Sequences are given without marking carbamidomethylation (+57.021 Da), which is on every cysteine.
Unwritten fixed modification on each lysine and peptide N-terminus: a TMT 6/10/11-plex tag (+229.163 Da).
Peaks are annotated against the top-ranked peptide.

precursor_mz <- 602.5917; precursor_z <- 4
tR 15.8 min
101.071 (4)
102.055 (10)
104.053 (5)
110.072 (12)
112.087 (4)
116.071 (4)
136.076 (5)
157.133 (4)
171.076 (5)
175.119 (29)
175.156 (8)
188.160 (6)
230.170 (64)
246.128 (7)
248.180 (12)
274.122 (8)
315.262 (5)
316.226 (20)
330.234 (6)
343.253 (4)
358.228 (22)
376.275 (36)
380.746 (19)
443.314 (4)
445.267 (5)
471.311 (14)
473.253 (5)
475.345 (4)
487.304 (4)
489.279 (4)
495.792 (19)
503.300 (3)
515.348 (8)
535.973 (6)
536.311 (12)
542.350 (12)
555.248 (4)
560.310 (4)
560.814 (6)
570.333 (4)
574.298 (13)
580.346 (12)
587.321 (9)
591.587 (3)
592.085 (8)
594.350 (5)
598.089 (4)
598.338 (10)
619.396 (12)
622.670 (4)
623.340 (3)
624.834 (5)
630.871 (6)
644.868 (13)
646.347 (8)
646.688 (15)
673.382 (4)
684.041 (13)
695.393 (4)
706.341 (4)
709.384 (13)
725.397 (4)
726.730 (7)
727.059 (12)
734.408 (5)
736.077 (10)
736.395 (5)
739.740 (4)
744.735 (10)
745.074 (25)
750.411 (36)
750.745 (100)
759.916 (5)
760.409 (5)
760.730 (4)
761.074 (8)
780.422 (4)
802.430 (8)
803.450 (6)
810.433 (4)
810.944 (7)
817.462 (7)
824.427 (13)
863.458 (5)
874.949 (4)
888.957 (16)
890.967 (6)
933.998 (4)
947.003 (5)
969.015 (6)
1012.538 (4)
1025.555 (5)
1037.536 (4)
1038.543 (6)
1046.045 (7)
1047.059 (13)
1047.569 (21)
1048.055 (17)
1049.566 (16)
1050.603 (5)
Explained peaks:
- 175.119: y1
- 316.226: y3(2+)
- 380.746: y4(2+)
- 445.267: y5(2+)
- 495.792: y6(2+)
- 560.310: y7(2+)
- 624.834: y8(2+)
- 803.450: y9(2+)
- 535.973: y9(3+)
- 622.670: y11(3+)
- 969.015: y12(2+)
- 646.347: y12(3+)
- 1025.555: y13(2+)
- 684.041: y13(3+)
- 358.228: b1
- 471.311: b2
- 542.350: b3
- 673.382: b4
- 802.430: b5
- 580.346: b6(2+)
- 644.868: b7(2+)
- 709.384: b8(2+)
- 759.916: b9(2+)
- 824.427: b10(2+)
- 888.957: b11(2+)
- 745.074: b13(3+)
- 515.348: y2-17
- 330.234: a1
- 443.314: a2
- 598.089: p-18(4+)
- 598.338: p-17(4+)
- 101.071: imm. Q
- 102.055: imm. E
- 104.053: imm. M
- 112.087: imm. R-17
- 230.170: whole tag
- 536.311: y9(3+) M+1
- 560.814: y7(2+) M+1
Likeliest peptide: QIAMEKEETEEVKR
Confidence: 0.99
Modified residues: only the fixed ones | Formula: C95[13C]12H182N23[15N]3O33S | Calculated monoisotopic mass: 2406.3397 Da | Share of listed intensity explained: 44% | Cleavages seen: 12 of 13 | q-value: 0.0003 | From protein: X-ray repair cross-complementing protein 5 (XRCC6, O93257) | Taxon: Gallus gallus | Observed mass: 2406.338 Da | Order not fixed by the main ion series: V12-K13

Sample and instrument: Sample source (organism): Gallus gallus. Sample details: strain: specific-pathogen-free chicken; material: bursa of Fabricius; fraction: 5. Digest: trypsin. For these measurements the instrument was Q Exactive Plus and fragmentation was done by HCD.